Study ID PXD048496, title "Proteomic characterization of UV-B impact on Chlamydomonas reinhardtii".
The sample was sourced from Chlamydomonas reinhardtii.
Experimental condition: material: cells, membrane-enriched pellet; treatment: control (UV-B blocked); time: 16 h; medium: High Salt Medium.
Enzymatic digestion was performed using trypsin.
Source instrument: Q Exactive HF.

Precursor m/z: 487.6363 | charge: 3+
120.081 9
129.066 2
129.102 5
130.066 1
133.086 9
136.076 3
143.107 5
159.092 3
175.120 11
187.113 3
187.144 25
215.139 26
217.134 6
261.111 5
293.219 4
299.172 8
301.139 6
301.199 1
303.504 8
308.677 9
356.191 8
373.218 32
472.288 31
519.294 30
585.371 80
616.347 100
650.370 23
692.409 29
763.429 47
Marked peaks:
175.12 → y1
373.22 → y3
187.11 → y3++
472.29 → y4
585.37 → y5
692.41 → b6
356.19 → y3-NH3
299.17 → int INA
Proposed sequence: ILHTINALLVPTR
Match confidence: strong
Modifications: none; Chemical formula: C67H117N19O17; Calculated monoisotopic mass: 1459.8875 Da; Source protein: FAS1 domain-containing protein (CHLRE_09g393450v5, A0A2K3DDB9); Position in protein: 199-211; Species: Chlamydomonas reinhardtii; Order taken from the database: I1-N6, A7-L8, P11-T12